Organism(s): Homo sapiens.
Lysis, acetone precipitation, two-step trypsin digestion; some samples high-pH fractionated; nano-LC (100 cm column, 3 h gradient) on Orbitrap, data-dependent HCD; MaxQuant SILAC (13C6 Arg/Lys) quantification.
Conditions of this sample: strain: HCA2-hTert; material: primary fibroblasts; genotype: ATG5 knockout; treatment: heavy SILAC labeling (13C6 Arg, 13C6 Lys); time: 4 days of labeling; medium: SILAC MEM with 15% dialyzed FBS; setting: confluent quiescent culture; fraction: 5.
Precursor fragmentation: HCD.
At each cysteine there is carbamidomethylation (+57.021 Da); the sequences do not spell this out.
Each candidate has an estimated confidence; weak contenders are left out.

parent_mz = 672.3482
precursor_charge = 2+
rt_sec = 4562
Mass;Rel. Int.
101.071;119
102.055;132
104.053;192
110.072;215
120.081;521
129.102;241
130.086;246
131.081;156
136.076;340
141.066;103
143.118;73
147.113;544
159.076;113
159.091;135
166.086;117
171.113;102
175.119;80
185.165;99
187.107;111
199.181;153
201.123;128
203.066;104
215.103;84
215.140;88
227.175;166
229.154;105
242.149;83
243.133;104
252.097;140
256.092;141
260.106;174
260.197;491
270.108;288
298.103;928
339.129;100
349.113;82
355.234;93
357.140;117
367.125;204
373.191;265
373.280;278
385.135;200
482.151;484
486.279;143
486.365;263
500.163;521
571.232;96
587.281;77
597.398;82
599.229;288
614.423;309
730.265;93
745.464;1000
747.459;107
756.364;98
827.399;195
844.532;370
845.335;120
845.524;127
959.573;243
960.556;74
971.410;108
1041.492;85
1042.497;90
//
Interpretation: (-17.03)-QDASDVMQLLLK
Certainty: 99%
Theoretical neutral mass: 1342.6803 Da; Precursor mass error: +1.2 ppm; Cleavages seen: 9 of 11; Protein: Importin-5 (IPO5, O00410); Position in protein: 575-586; Precursor neutral mass: 1342.682 Da; Residues whose order the peaks leave open: Q1-A3
Ion assignments:
147.11 y1+
260.20 y2+
373.28 y3+
486.37 y4+
614.42 y5+
745.46 y6+
844.53 y7+
298.10 b3+
385.14 b4+
500.16 b5+
599.23 b6+
730.27 b7+
971.41 b9+
129.10 y1-H2O+
130.09 y1-NH3+
597.40 y5-NH3+
367.13 b4-H2O+
482.15 b5-H2O+
270.11 a3+
357.14 a4+
571.23 a6+
131.08 AS-CO internal
141.07 AS-H2O internal
159.08 AS internal
187.11 DV-CO internal
199.18 LL-CO internal
203.07 SD internal
215.10 DV internal
227.18 LL internal
242.15 QL internal
260.11 MQ internal
355.23 QLL internal
373.19 MQL internal
101.07 imm. Q
104.05 imm. M